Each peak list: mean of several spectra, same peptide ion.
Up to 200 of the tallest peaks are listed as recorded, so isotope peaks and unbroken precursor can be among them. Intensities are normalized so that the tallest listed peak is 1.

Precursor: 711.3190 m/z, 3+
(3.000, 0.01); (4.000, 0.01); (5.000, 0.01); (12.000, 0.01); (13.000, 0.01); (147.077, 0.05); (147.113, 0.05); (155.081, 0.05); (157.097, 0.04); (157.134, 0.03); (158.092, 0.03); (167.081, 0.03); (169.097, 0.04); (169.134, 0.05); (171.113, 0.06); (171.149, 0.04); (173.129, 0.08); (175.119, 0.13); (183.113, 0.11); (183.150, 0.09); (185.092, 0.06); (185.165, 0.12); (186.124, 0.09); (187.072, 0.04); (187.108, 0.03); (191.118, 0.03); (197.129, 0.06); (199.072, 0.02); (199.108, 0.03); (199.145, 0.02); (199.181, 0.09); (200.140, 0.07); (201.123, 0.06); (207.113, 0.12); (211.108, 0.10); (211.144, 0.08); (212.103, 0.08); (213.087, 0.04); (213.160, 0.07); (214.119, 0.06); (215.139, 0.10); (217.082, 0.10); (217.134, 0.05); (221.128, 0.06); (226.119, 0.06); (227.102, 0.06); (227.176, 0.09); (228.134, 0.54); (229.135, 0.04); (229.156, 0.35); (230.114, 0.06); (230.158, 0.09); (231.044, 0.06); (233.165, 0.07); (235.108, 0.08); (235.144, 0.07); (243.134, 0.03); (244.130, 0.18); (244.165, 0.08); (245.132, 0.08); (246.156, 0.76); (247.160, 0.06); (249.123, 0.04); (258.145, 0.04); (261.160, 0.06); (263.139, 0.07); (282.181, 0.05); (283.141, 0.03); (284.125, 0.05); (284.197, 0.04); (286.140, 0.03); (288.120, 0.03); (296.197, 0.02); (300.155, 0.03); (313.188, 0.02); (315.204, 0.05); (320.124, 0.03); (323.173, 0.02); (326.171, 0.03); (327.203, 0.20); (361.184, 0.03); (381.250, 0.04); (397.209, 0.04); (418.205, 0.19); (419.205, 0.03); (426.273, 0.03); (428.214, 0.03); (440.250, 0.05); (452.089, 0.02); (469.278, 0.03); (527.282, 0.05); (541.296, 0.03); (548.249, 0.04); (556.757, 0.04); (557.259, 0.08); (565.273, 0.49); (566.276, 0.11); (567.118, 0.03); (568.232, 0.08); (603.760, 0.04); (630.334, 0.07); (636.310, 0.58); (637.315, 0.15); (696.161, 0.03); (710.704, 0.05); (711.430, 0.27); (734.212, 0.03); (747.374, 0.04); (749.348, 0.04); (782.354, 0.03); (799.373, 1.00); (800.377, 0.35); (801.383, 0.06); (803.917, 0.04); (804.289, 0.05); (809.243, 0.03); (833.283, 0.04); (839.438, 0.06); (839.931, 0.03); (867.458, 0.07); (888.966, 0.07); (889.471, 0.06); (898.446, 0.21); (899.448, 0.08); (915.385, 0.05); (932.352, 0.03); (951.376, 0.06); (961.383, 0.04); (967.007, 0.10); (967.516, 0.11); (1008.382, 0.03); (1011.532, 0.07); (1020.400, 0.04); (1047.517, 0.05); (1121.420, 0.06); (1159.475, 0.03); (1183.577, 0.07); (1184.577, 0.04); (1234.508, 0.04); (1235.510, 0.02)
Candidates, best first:
#1 LNVVDC(+305.07)GDLVYAFGDAR: 99%
Chemical formula: C90H138N24O32S2 | Theoretical neutral mass: 2130.9350 Da | Explained intensity: 56% | Cleavages seen: 14 of 16 | Protein match: Agmatinase (speB, P60651) | Taxon: Escherichia coli | Residues whose order the peaks leave open: L1-N2, G7-D8
What each peak is:
158.092	y1-NH3
171.149	int VV-CO
175.119	y1
185.165	int LV-CO
186.124	int NV-CO
187.072	int DA
199.145	int VV
200.140	a2
207.113	int YA-CO
211.108	b2-NH3
213.160	int LV
214.119	int NV
228.134	b2
229.135	b2 isotope
235.108	int YA
235.144	int VY-CO
246.156	y2
247.160	y2 isotope
263.139	int VY
283.141	y5^2
286.140	int GDL
313.188	int NVV
320.124	int FGD
327.203	b3
361.184	y3
418.205	y4
419.205	y4 isotope
426.273	b4
428.214	int NVVD
541.296	b5
548.249	y5-NH3
565.273	y5
566.276	y5 isotope
636.310	y6
637.315	y6 isotope
696.161	int DC(+305.07)GD
782.354	y7-NH3
799.373	y7
800.377	y7 isotope
801.383	y7 2nd isotope
898.446	y8
899.448	y8 isotope
932.352	b6-NH3
1011.532	y9
1121.420	b8
1183.577	y11
1184.577	y11 isotope
1234.508	b9
1235.510	b9 isotope

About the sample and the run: The sample is from Escherichia coli. Acquired with HCD fragmentation.